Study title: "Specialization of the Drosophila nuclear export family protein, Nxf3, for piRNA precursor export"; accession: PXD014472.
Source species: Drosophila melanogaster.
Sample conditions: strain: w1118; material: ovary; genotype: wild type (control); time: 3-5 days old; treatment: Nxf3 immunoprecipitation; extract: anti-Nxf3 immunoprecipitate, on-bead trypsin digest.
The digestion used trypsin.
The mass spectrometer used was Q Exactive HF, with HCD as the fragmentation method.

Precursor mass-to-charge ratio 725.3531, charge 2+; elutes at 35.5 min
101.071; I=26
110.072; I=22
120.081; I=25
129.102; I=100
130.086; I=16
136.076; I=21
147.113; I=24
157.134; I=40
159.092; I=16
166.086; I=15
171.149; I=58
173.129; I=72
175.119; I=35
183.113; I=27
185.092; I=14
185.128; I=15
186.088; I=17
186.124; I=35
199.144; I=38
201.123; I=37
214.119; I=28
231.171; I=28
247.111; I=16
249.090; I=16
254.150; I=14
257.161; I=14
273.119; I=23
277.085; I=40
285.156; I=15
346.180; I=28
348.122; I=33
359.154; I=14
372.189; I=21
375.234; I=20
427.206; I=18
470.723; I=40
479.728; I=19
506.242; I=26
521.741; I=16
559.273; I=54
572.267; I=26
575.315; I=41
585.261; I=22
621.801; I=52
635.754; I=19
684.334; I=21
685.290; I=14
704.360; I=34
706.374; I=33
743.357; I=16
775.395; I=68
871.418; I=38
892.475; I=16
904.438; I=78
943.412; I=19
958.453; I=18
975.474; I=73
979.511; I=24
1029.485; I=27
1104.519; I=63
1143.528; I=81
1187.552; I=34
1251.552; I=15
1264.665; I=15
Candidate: VVM[+15.9949]EAEAEAESIR (prob. 99%)
Mods: oxidation on M3 | Chemical formula: C59H100N16O24S | Calculated mass: 1448.6817 Da | Precursor error: +6.9 ppm | Explained intensity: 33% | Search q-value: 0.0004 | Source protein: Flotillin-1 (Flo1, O61491) | Protein positions: 308-320 | Taxon: Drosophila melanogaster | Neutral mass: 1448.692 Da
Assigned peaks: a2 (171.149) | y1 (175.119) | b2 (199.144) | b3 (346.180) | internal-M[+15.9949]EA (348.122) | y3 (375.234) | y9-NH3++ (479.728) | y5 (575.315) | y6 (704.360) | y7 (775.395) | y8 (904.438) | y9-NH3 (958.453) | y9 (975.474) | y10 (1104.519) | y11-CH4SO (1187.552) | y11 (1251.552)